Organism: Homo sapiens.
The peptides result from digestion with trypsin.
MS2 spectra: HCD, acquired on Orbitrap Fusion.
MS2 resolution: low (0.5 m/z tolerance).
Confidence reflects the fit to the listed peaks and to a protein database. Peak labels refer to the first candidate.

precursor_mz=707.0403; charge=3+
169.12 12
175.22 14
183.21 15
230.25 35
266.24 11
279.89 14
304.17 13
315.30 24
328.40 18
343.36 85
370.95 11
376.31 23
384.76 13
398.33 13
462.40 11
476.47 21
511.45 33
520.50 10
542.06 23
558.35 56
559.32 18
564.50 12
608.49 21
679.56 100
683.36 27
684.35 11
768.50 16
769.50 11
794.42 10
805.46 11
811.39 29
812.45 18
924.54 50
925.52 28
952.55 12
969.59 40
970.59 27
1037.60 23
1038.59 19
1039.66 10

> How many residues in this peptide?
16 residues long.

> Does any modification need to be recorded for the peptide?
Yes. Mods: a TMT 6/10/11-plex tag on the N-terminus and carbamidomethylation on C3.

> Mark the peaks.
175.22,y1 +R
304.17,y2 +E
683.36,y5 +SYE
811.39,y6 +Q
924.54,y7 +L
1037.60,y8 +L
398.33,b2 +(+229.16)-PA
558.35,b3 +C(+57.02)
279.89,b3(2+)
328.40,b4(2+) +P
768.50,b5 +L
969.59,b7 +SN
542.06,b8(2+) +L
794.42,y6-NH3
952.55,b7-NH3
559.32,b3 iso1
684.35,y5 iso1
812.45,y6 iso1
925.52,y7 iso1
970.59,b7 iso1
1038.59,y8 iso1

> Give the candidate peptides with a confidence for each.
(+229.16)-PAC(+57.02)PLSNLLLQSYEER
Probability: 99%

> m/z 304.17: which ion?
Peak at m/z 304.17, assigned y2: the last 2 residues (ER), charge 1+.

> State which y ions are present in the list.
y1, y2, y5, y6, y7 and y8.

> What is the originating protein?
Coiled-coil domain-containing protein 97 (CCDC97, Q96F63), residues 216 to 231.